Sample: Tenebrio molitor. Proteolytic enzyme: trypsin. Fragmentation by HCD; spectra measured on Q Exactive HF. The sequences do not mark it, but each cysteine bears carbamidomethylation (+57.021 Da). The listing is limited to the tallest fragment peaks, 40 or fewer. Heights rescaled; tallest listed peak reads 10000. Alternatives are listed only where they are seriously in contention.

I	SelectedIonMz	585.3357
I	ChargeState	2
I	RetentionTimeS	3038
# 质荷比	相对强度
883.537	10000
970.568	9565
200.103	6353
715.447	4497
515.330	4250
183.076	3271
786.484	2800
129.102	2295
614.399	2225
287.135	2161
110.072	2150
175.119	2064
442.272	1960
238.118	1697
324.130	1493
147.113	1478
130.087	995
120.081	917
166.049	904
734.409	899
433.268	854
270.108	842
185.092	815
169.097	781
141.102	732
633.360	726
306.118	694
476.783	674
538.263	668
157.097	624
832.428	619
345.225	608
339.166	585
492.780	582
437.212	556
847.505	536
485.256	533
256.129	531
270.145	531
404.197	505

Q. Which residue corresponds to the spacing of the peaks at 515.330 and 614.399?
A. The gap is 99.069, which matches valine (V), residue mass 99.068.

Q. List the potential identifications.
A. AQSPATVGLAVR
P(correct): 99%

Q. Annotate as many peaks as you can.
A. 883.54 y9; 970.57 y10; 200.10 b2; 715.45 y7; 515.33 y5; 183.08 b2-NH3; 786.48 y8; 129.10 int VG-CO; 614.40 y6; 287.14 b3; 175.12 y1; 442.27 y9++; 238.12 int SPA-H2O; 433.27 y9-H2O++; 270.11 b3-NH3; 185.09 int SP; 169.10 int PA; 141.10 int PA-CO; 476.78 y10-H2O++; 538.26 b6-H2O; 157.10 int VG; 345.23 y3; 437.21 b5-H2O; 256.13 int SPA; 270.15 int PAT

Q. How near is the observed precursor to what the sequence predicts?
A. Against the calculated m/z of 585.3355, the error is +0.4 ppm.

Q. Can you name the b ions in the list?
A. b2 and b3.

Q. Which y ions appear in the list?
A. y1, y3, y5, y6, y7, y8, y9 and y10.